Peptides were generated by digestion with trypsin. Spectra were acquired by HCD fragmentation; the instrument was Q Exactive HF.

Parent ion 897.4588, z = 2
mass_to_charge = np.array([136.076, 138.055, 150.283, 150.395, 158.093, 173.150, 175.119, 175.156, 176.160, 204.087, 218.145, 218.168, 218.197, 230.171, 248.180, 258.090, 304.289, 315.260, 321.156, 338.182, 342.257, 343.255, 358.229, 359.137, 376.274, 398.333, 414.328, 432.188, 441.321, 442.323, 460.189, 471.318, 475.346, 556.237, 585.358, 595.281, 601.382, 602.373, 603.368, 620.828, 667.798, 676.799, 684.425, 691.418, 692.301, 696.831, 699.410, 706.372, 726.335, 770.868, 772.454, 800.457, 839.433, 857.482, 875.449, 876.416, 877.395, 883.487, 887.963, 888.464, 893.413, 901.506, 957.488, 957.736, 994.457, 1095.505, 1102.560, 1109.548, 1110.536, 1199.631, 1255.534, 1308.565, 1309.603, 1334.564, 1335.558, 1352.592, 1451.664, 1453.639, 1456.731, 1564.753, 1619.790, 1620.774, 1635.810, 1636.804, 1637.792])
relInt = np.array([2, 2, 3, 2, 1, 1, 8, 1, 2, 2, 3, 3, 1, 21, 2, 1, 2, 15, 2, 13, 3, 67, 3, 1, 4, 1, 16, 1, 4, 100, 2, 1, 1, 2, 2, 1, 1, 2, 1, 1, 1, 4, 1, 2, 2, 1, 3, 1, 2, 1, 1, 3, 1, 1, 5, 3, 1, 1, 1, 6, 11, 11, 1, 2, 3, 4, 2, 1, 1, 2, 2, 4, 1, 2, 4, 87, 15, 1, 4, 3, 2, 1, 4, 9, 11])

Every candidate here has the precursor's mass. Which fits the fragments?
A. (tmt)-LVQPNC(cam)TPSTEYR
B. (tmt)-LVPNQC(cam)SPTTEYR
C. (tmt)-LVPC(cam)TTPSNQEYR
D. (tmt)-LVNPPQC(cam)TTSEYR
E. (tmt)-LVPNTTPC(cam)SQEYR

C, (tmt)-LVPC(cam)TTPSNQEYR. b and y ions that find a matching peak: 10 for A, 11 for B, 19 for C, 10 for D and 13 for E.

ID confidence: near certain, 99%
Annotation: 175.119 (y1) | 338.182 (y2) | 595.281 (y4) | 893.413 (y7) | 994.457 (y8) | 1095.505 (y9) | 1255.534 (y10) | 1352.592 (y11) | 676.799 (y11++) | 1451.664 (y12) | 726.335 (y12++) | 343.255 (b1) | 442.323 (b2) | 699.410 (b4) | 800.457 (b5) | 901.506 (b6) | 1199.631 (b9) | 1456.731 (b11) | 1619.790 (b12) | 158.093 (y1-NH3) | 321.156 (y2-NH3) | 692.301 (y5-NH3) | 1334.564 (y11-H2O) | 1335.558 (y11-NH3) | 667.798 (y11-H2O++) | 883.487 (b6-H2O) | 315.260 (a1) | 414.328 (a2) | 772.454 (a5) | 888.464 (p-H2O++) | 258.090 (internal PC(cam)) | 359.137 (internal PC(cam)T) | 460.189 (internal PC(cam)TT) | 556.237 (internal PSNQE) | 136.076 (immonium Y) | 230.171 (whole tag)
Apparently also in the isolation window: (tmt)-QINVSTDDSEVK(tmt) (2+), giving 376.274 (y1) | 475.346 (y2) | 585.358 (b3) | 684.425 (b4) | 691.418 (y4) | 1102.560 (b8) | 1109.548 (y8)